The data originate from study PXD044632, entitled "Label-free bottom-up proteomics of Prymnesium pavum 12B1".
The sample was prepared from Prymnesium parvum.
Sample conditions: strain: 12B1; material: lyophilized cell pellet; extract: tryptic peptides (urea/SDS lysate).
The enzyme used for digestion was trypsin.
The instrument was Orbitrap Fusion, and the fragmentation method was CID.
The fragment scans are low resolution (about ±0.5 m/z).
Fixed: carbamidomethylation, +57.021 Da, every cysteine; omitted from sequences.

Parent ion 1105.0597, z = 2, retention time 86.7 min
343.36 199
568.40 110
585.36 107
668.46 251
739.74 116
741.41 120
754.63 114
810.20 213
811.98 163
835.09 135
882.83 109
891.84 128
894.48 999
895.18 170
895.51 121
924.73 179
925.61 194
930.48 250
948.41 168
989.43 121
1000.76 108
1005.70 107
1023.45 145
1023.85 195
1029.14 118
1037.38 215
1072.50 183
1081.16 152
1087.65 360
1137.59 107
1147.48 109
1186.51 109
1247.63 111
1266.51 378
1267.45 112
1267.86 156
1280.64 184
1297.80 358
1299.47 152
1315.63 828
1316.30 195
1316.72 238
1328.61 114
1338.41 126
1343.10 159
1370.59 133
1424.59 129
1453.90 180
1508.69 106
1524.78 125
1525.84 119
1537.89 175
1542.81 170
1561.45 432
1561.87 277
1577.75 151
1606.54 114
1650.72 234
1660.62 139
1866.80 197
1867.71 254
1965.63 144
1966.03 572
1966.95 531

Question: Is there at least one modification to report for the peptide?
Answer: Nope.

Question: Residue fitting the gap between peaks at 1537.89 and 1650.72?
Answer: The residue mass of leucine or isoleucine (L/I) is 113.08, which matches the gap of 112.83.

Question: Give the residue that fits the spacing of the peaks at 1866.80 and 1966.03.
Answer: The peaks are 99.23 apart, matching valine (V) with residue mass 99.07.

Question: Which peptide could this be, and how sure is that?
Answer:
* AAVSTEILSAENEPEPEVVPK | 99%

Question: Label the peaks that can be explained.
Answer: y3 (343.36), y6 (668.46), y8 (894.48), y9 (1023.45), y10 (1137.59), y11 (1266.51), y13 (1424.59), y14 (1537.89), y15 (1650.72), b11 (1072.50), b12 (1186.51), b13 (1315.63), b18 (1866.80), b19 (1966.03), b10-H2O (925.61), b13-H2O (1297.80), b15-NH3 (1524.78), y11 iso1 (1267.45), b15-NH3 iso1 (1525.84), b18 iso1 (1867.71), b19 iso1 (1966.95)

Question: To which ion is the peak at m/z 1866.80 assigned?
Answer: The peak at m/z 1866.80 is assigned to b18, which represents the first 18 residues (AAVSTEILSAENEPEPEV), charge 1+.

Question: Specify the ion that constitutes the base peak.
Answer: That's y8 at m/z 894.48, in other words the last 8 residues (PEPEVVPK), charge 1+.

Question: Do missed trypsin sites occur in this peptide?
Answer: Missed sites: 0.